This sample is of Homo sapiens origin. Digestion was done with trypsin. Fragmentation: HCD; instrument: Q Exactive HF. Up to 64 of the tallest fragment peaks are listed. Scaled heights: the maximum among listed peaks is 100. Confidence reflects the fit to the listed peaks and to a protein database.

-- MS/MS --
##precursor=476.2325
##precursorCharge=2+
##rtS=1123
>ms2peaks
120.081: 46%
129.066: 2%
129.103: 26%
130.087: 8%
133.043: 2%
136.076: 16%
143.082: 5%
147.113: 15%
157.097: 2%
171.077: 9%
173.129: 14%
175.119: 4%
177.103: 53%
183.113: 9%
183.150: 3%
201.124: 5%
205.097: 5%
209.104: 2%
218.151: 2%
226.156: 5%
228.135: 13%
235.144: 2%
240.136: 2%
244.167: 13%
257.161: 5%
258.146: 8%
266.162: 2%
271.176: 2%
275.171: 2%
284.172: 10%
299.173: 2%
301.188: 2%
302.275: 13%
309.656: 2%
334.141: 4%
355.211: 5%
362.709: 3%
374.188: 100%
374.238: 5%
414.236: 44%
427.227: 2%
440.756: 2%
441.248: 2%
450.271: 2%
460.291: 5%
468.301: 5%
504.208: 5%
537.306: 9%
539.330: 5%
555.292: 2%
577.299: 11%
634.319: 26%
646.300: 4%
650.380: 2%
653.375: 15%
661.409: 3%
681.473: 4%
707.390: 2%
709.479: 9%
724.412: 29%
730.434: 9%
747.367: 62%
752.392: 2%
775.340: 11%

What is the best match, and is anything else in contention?
GFP(+15.99)GYP(+15.99)GPK
Certainty: 90%

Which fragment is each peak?
147.113 -> y_1 +K | 244.167 -> y_2 +P | 301.188 -> y_3 +G | 414.236 -> y_4 +P(+15.99) | 577.299 -> y_5 +Y | 634.319 -> y_6 +G | 747.367 -> y_7 +P(+15.99) | 374.188 -> y_7^2 | 205.097 -> b_2 +GF | 129.103 -> y_1-H2O | 130.087 -> y_1-NH3 | 226.156 -> y_2-H2O | 177.103 -> a_2 | 143.082 -> int P(+15.99)G-CO | 171.077 -> int P(+15.99)G | 334.141 -> int P(+15.99)GY | 504.208 -> int P(+15.99)GYP(+15.99)G | 120.081 -> Imm-F | 136.076 -> Imm-Y

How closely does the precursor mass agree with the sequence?
Taking 476.2322 as the calculated m/z, the error equals +0.7 ppm.

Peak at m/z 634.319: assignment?
m/z 634.319 is identified as y_6, representing the last 6 residues (GYPGPK), charge 1+.